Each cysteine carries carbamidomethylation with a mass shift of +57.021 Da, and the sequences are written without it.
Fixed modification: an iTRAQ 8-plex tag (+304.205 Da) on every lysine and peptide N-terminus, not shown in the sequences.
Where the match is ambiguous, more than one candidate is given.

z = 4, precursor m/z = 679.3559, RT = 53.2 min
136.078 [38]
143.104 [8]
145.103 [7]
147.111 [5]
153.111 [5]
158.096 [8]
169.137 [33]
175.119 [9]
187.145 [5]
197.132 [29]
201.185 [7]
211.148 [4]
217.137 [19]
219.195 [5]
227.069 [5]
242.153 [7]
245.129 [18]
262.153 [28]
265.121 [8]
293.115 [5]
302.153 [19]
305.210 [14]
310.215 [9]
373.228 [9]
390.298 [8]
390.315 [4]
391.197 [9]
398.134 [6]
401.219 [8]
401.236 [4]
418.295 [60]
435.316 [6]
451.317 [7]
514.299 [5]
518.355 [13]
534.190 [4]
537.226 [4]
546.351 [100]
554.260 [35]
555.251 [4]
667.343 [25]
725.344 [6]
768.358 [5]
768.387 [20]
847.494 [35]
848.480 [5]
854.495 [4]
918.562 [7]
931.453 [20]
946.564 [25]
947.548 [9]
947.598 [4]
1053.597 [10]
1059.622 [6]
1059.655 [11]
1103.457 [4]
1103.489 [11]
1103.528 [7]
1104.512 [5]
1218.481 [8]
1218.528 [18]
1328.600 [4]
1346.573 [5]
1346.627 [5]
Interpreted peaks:
m/z 175.12: y1 +R
m/z 262.15: y2 +S
m/z 391.20: y3 +E
m/z 554.26: y4 +Y
m/z 667.34: y5 +L
m/z 768.39: y6 +T
m/z 931.45: y7 +Y
m/z 1103.49: y9 +GD
m/z 1218.53: y10 +D
m/z 1346.57: y11 +Q
m/z 418.30: b1 +L
m/z 546.35: b2 +Q
m/z 847.49: b5 +PFG
m/z 946.56: b6 +V
m/z 1059.66: b7 +L
m/z 158.10: y1-NH3
m/z 245.13: y2-NH3
m/z 537.23: y4-NH3
m/z 1328.60: y11-H2O
m/z 390.30: a1
m/z 518.36: a2
m/z 293.12: int YE
m/z 310.22: int VLP
m/z 401.22: int PFGV
m/z 514.30: int PFGVL
m/z 136.08: Y immonium
Suggested sequence: LQPFGVLPVIQDGDYTLYESR
Confidence: very strong, 99%
Also possible: none found
PTMs: only the fixed ones | Monoisotopic mass: 2713.4270 Da | Precursor mass error: -12.0 ppm | Cleavages seen: 15 of 20 | Observed mass: 2713.394 Da | Order not shown by the fragments: P3-G5, P8-I10, G13-D14

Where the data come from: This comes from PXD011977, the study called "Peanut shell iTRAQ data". The sample was taken from Arachis hypogaea. Experimental condition: run type: fraction series; material: shell; extract: high-pH reversed-phase peptide fraction; itraq channels: mixed treatment conditions. Protease for the digest: trypsin. Instrument of acquisition: TripleTOF 5600.